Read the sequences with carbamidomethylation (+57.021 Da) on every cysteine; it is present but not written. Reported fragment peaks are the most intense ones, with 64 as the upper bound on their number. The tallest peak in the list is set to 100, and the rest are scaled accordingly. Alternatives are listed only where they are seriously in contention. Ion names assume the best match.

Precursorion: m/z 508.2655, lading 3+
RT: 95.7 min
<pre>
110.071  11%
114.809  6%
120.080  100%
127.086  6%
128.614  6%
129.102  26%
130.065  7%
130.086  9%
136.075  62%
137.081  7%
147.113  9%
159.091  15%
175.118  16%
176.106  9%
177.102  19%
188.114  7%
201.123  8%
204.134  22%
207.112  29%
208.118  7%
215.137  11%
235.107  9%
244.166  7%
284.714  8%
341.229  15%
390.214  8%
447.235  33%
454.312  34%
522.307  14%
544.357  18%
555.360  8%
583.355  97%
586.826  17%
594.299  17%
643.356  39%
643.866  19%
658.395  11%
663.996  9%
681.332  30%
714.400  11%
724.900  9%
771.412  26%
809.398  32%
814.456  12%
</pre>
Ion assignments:
120.080	immonium F
127.086	b2-NH3++
129.102	y1-H2O
130.086	y1-NH3
147.113	y1
159.091	immonium W
204.134	y2
207.112	SF-CO internal
208.118	SF-CO internal iso1
235.107	SF internal
341.229	b3
390.214	y3
447.235	y4
454.312	b4
555.360	a5
583.355	b5
594.299	y5
681.332	y6
714.400	b6
771.412	b7
809.398	y8
Candidate: RLAIEMGASFGWGK
ID confidence: very strong
Modified residues: none | Chemical formula: C69H107N19O18S | Calculated monoisotopic mass: 1521.7762 Da | Matched intensity: 62% | Bond coverage: 11 of 13 | Source protein: Transketolase (BATR1942_06975, A0ABM5LWU4) | Location: 610-623

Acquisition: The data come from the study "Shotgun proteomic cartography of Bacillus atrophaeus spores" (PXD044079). The analysed material came from Bacillus atrophaeus ATCC 9372. Conditions of this sample: strain: ATCC 9372; material: spores; extract: SDS-PAGE single band, trypsin digest. Peptides were generated by digestion with trypsin. Instrument for these spectra: Q Exactive HF.